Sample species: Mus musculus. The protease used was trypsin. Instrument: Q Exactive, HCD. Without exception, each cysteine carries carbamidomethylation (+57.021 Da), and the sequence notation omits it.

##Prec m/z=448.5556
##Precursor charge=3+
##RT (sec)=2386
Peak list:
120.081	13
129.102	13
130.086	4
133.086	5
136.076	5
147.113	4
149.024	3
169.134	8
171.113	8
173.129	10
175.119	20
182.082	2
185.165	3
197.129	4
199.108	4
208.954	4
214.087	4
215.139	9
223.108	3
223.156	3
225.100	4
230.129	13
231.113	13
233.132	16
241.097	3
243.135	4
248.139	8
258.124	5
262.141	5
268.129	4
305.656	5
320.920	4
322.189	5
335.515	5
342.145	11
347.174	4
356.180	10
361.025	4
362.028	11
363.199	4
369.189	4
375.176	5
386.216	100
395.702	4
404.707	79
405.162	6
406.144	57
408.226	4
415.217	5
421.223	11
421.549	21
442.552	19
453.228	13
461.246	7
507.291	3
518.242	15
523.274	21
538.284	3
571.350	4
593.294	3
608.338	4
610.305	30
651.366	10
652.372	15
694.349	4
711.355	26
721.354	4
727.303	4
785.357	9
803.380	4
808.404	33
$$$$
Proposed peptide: QFM(ox)LPTSHPNR (0.99)
Mods: oxidation on M3
Formula: C58H90N18O17S
Calculated mass: 1342.6452 Da
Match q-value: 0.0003
From protein: Acetyl-CoA carboxylase 1 (Acaca, Q5SWU9)
Protein positions: 1180-1190
Neutral mass: 1342.645 Da
Stretches of unproven order: Q1-M3, P9-N10
Fragment matches: F immonium = 120.081; int PT-CO = 171.113; y1 = 175.119; int PT = 199.108; int SH = 225.100; a2 = 248.139; b2-H2O = 258.124; y4++ = 262.141; y5++ = 305.656; y6-H2O++ = 347.174; y6++ = 356.180; y3-NH3 = 369.189; y3 = 386.216; y7-H2O++ = 395.702; y7++ = 404.707; b3-H2O = 405.162; b3-NH3 = 406.144; precursor-H2O+++ = 442.552; y8++ = 461.246; b4-H2O = 518.242; y4 = 523.274; y5 = 610.305; y6 = 711.355; b7-H2O = 803.380; y7 = 808.404